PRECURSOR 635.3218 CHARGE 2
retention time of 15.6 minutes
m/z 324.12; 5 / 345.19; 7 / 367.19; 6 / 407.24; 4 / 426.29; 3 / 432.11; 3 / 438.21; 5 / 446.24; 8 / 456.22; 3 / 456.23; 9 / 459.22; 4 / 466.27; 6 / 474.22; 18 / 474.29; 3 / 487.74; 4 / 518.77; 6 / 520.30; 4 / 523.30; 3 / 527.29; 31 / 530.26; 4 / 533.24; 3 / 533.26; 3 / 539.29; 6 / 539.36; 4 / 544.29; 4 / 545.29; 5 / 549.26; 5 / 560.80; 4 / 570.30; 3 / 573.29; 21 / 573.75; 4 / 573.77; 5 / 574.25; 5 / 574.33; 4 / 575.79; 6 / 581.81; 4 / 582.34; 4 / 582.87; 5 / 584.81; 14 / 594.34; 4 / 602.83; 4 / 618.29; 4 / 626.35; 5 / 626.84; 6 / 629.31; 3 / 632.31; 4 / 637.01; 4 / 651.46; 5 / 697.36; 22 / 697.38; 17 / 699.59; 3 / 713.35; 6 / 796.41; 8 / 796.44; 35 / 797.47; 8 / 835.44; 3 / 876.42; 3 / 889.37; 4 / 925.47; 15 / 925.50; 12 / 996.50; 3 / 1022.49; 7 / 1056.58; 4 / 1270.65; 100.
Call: TDKEVSASGFTK
Match confidence: 0.99
Other candidates: none found
Mods: none | Formula: C54H88N14O21 | Theoretical neutral mass: 1268.6248 Da | Error: +3.3 ppm | Explained intensity: 29% | Bonds covered: 8 of 11 | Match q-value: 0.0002 | Neutral mass: 1268.629 Da
Fragment assignments: 527.29 (y10++), 697.36 (y7), 573.29 (b5), 474.22 (b4), 925.47 (y9), 584.81 (y11++), 1022.49 (b10), 713.35 (b7-H2O), 539.29 (y5), 518.77 (y10-NH3++), 438.21 (b9++), 456.22 (b4-H2O)

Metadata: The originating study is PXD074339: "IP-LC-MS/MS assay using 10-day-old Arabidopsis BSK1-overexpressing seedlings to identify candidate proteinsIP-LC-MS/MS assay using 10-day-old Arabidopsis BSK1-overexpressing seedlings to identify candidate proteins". Species sampled: Arabidopsis thaliana. Seedling proteins extracted in sucrose/Tris buffer, anti-GFP magnetic bead immunoprecipitation, DTT reduction, iodoacetamide alkylation, trypsin digestion; Easy-nLC 1200 coupled to timsTOF Pro LC-MS/MS. Recorded for this sample: material: seedlings; time: 10 days; extract: anti-GFP immunoprecipitation. Digest: trypsin. Instrument = timsTOF Pro; fragmentation = CID.